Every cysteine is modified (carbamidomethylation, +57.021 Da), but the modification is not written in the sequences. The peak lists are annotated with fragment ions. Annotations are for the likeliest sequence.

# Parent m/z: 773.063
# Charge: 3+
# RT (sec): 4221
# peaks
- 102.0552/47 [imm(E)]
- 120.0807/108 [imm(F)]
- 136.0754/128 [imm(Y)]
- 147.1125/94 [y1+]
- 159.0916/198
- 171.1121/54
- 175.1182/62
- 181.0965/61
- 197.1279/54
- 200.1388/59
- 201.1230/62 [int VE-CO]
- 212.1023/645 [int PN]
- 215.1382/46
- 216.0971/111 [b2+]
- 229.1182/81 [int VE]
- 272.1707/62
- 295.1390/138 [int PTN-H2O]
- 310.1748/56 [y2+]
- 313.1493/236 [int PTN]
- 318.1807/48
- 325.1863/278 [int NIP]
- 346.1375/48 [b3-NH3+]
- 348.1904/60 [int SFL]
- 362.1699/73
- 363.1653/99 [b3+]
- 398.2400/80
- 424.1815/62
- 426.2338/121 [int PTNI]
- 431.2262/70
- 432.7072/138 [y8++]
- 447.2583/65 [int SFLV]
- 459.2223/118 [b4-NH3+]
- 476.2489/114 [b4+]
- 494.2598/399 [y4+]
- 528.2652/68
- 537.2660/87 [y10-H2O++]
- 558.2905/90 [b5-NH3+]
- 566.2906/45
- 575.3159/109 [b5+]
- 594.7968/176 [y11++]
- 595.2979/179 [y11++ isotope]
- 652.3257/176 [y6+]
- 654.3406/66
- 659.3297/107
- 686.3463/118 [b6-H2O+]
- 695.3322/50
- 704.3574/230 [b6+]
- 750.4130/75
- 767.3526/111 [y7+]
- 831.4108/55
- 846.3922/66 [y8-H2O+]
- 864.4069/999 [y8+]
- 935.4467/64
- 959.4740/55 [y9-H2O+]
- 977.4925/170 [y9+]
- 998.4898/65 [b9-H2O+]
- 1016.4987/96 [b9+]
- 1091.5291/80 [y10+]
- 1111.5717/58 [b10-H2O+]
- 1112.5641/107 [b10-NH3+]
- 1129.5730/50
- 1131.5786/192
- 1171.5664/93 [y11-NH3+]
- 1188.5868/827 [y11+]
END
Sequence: QSFLVEPTNIPNLPDGTPSYK
Posterior probability: 99%
Other possibilities: none
Modified residues: none
Intensity explained: 81%
Bond coverage: 15 of 20
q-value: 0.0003

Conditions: The sample under study is from Actinia fragacea. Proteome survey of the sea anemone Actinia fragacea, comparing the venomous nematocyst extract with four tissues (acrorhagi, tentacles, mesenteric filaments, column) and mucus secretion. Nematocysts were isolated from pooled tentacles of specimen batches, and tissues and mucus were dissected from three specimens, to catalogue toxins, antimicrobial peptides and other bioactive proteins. Conditions of this sample: material: nematocysts; extract: SDT buffer protein extract, trypsin digest. Proteins were cut into peptides with trypsin. MS/MS acquired on Q Exactive HF.